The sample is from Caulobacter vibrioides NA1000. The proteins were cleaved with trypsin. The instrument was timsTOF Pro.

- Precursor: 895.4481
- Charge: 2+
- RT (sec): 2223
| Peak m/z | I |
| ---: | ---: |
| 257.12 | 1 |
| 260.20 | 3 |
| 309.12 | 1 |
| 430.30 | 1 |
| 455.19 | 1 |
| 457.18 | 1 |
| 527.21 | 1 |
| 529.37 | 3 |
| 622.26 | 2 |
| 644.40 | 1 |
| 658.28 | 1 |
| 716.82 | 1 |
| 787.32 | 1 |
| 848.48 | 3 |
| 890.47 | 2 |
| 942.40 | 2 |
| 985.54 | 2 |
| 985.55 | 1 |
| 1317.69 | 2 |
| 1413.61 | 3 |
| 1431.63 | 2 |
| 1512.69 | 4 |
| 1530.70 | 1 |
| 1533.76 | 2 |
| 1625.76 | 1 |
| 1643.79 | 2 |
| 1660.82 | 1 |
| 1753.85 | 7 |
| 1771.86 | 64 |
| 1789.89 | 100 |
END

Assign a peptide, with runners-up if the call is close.
QQSEANFHGFDVAVLK
Confidence: confident

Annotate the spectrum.
260.20 -> y2, 430.30 -> y4, 529.37 -> y5, 644.40 -> y6, 848.48 -> y8, 985.55 -> y9, 1317.69 -> y12, 1533.76 -> y14, 257.12 -> b2, 658.28 -> b6, 942.40 -> b8, 1431.63 -> b13, 1530.70 -> b14, 1643.79 -> b15, 455.19 -> b4-H2O, 527.21 -> b5-NH3, 622.26 -> b11-H2O²⁺, 1413.61 -> b13-H2O, 1512.69 -> b14-H2O, 1625.76 -> b15-H2O, 1789.89 -> p

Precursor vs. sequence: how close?
Compared with the calculated m/z (895.4470), the error amounts to +1.2 ppm.

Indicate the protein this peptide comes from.
Glycine--tRNA ligase alpha subunit (glyQ, B8H516), residues 207 to 222.